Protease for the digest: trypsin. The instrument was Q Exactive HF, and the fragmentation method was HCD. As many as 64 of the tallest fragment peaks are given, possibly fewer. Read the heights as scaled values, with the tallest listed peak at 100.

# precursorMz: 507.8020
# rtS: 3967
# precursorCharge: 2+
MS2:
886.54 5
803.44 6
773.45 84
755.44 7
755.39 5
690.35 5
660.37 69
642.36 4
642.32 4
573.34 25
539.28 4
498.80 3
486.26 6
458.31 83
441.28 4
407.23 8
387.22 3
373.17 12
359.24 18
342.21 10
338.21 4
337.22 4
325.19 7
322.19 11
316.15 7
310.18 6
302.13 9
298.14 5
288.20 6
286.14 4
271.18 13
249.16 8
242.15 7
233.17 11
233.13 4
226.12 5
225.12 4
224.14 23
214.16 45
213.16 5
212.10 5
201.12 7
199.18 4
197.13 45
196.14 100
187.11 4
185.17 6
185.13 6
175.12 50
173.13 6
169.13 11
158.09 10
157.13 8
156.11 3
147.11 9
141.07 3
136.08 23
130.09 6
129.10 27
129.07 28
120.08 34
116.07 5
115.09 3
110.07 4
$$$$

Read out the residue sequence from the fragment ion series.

The neutral mass is 1013.589 Da for the 2+ precursor at m/z 507.8020.

In the y series, reading runs from the C-terminus and begins at water plus a proton (19.018):
y1 175.12: +156.10 = R
y2 288.20: +113.08 = L/I
y3 359.24: +71.04 = A
y4 458.31: +99.07 = V
y5 573.34: +115.03 = D
y6 660.37: +87.03 = S
y7 773.45: +113.08 = L/I
y8 886.54: +113.09 = L/I
Subtract the last y ion from the whole peptide (MH+): 128.06 = Q

Calculated mass 1013.587 Da; matched peptide QILSDVAIR. These steps cannot tell L from I.

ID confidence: 0.99
Annotated peaks:
- 157.13: internal-AI-CO
- 158.09: y1-NH3
- 173.13: internal-LS-CO
- 175.12: y1
- 185.13: internal-AI
- 201.12: internal-LS
- 214.16: a2
- 224.14: b2-H2O
- 225.12: b2-NH3
- 242.15: b2
- 271.18: y2-NH3
- 286.14: internal-DVA
- 288.20: y2
- 298.14: internal-LSD-H2O
- 302.13: internal-SDV
- 316.15: internal-LSD
- 337.22: b3-H2O
- 338.21: b3-NH3
- 342.21: y3-NH3
- 359.24: y3
- 373.17: internal-SDVA
- 441.28: y4-NH3
- 458.31: y4
- 498.80: precursor-H2O 2+
- 539.28: b5-H2O
- 573.34: y5
- 642.36: y6-H2O
- 660.37: y6
- 755.44: y7-H2O
- 773.45: y7
- 886.54: y8